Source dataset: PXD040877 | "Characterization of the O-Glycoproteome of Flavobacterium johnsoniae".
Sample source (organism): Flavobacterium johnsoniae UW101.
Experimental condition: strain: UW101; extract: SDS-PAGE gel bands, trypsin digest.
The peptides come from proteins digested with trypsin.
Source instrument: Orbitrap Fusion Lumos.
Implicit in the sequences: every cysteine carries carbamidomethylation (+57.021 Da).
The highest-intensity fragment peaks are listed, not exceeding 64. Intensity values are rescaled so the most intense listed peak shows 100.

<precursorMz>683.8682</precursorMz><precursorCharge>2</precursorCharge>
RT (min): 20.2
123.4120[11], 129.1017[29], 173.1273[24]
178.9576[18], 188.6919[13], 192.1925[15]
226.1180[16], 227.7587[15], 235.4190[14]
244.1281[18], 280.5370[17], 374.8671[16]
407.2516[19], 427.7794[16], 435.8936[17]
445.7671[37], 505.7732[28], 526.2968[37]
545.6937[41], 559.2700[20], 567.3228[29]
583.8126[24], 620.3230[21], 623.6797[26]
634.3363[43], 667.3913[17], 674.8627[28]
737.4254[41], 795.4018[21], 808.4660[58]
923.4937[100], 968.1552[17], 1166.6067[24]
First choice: VTDKDAAVYTRK (confidence 99%)
Chemical formula: C59H99N17O20
Calculated monoisotopic mass: 1365.7252 Da
Matched intensity: 55%
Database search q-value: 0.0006
Organism: Flavobacterium johnsoniae
Observed mass: 1365.722 Da
Order taken from the database: A7-V8, Y9-K12
Peak assignments: y1-H2O 129.1017, a2 173.1273, internal DK 244.1281, y9^2 526.2968, b5 559.2700, y4 567.3228, y10^2 583.8126, y11^2 634.3363, parent-H2O^2 674.8627, y6 737.4254, y7 808.4660, y8 923.4937, y10 1166.6067